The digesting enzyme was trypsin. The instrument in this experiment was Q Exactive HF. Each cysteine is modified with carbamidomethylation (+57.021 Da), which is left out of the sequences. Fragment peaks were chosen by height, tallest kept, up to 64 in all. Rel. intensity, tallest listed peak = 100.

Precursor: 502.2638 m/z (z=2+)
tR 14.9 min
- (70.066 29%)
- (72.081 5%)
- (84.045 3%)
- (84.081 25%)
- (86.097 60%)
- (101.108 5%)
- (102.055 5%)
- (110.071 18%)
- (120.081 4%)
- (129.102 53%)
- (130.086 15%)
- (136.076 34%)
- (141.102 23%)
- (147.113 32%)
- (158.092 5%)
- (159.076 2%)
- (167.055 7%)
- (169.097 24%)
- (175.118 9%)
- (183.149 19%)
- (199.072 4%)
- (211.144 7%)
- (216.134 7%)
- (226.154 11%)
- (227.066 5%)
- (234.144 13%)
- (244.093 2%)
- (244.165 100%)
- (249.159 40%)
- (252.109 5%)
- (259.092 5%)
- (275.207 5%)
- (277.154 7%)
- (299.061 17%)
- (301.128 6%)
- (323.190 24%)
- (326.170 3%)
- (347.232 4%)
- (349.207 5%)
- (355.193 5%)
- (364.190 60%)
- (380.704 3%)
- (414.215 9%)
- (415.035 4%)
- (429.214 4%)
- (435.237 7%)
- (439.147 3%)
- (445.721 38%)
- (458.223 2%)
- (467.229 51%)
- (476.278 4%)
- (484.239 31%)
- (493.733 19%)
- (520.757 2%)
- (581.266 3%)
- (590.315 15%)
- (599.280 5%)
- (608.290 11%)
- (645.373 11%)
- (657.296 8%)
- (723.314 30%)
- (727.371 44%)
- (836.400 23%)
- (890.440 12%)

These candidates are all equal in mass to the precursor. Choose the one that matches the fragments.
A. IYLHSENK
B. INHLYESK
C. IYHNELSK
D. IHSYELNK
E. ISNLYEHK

Option C. In terms of matched b and y ions, the counts are 7 for A, 5 for B, 13 for C, 4 for D and 4 for E.

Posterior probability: 99%
Peak annotations: imm. E-H2O (84.045) | imm. K-NH3 (84.081) | imm. L/I (86.097) | imm. K (101.108) | imm. E (102.055) | imm. H (110.071) | y1-H2O (129.102) | y1-NH3 (130.086) | imm. Y (136.076) | y1 (147.113) | y2-H2O (216.134) | y2 (234.144) | int(NE) (244.093) | a2 (249.159) | int(HN) (252.109) | b2 (277.154) | int(YH) (301.128) | y3 (347.232) | y6 2+ (364.190) | b3 (414.215) | b7 2+ (429.214) | y7 2+ (445.721) | y4 (476.278) | y5 (590.315) | b5 (657.296) | y6 (727.371) | y7 (890.440)
Probably mixed in: APLDSGDTTK [z=2] - b2 (169.097) | y3 (349.207) | b5 (484.239) | y6 (608.290) | y7 (723.314) | y8 (836.400)